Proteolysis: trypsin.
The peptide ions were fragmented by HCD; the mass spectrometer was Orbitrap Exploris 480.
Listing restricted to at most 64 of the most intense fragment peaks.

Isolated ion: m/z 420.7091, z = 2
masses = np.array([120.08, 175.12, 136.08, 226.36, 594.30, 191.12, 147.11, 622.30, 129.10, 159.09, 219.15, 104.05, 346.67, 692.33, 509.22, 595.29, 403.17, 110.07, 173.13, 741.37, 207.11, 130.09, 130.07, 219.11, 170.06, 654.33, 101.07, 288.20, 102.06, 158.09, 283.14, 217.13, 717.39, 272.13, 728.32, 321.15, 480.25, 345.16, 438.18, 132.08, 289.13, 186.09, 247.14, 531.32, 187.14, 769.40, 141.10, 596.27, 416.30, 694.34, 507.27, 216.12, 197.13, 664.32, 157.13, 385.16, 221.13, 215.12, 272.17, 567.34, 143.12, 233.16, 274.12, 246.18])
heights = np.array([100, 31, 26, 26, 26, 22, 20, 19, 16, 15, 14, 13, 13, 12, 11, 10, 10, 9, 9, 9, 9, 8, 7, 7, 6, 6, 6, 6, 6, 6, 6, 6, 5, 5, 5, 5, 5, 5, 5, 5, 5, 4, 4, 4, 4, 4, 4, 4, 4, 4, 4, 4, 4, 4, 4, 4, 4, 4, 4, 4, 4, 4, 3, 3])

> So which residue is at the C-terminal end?
K (lysine).

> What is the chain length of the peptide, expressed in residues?
Number of residues: 7.

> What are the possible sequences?
AFLAC(cam)MK
How sure: 0.95

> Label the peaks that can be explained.
ion	m/z
imm. M	104.05
imm. F	120.08
y1-H2O	129.10
y1-NH3	130.09
y1	147.11
a2	191.12
b2	219.11
internal LAC(cam)	345.16
y3	438.18
y4	509.22
y5	622.30

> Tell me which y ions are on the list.
y1, y3, y4 and y5.

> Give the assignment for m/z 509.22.
Peak m/z 509.22 -> y4: the last 4 residues (ACMK), charge 1+.

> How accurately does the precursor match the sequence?
The calculated m/z is 420.7090, so the error is +0.3 ppm.